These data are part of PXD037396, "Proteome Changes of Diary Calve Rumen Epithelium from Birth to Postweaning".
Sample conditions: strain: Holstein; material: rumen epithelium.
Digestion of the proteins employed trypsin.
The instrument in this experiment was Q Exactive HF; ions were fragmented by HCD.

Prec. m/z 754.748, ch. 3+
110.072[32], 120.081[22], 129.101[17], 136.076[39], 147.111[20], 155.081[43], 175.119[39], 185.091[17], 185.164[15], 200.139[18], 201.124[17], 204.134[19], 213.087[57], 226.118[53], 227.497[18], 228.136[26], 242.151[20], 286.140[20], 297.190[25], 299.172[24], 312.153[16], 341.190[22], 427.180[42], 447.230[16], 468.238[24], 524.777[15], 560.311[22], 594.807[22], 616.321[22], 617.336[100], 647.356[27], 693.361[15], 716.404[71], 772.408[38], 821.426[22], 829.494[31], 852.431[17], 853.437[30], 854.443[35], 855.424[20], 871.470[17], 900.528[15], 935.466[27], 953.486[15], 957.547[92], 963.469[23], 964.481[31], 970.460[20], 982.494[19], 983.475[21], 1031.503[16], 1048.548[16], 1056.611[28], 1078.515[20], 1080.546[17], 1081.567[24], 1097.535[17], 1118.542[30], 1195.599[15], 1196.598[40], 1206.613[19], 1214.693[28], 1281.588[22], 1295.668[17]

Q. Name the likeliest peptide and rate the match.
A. LHGTVGGAQNLSAVGALVGLSNAR [99%]

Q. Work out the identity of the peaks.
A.
- 110.07: immonium H
- 175.12: y1
- 228.14: internal AVG
- 242.15: internal GAL
- 299.17: internal AVGA
- 447.23: y4
- 468.24: b10++
- 524.78: b11++
- 560.31: y5
- 594.81: b13-H2O++
- 617.34: y6
- 693.36: b8
- 716.40: y7
- 821.43: b9
- 829.49: y8
- 900.53: y9
- 935.47: b10
- 957.55: y10
- 1048.55: b11
- 1056.61: y11
- 1118.54: b12-NH3
- 1206.61: b13
- 1214.69: y13

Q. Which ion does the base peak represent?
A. The peak at m/z 617.336 is assigned to y6, which represents the last 6 residues (GLSNAR), charge 1+.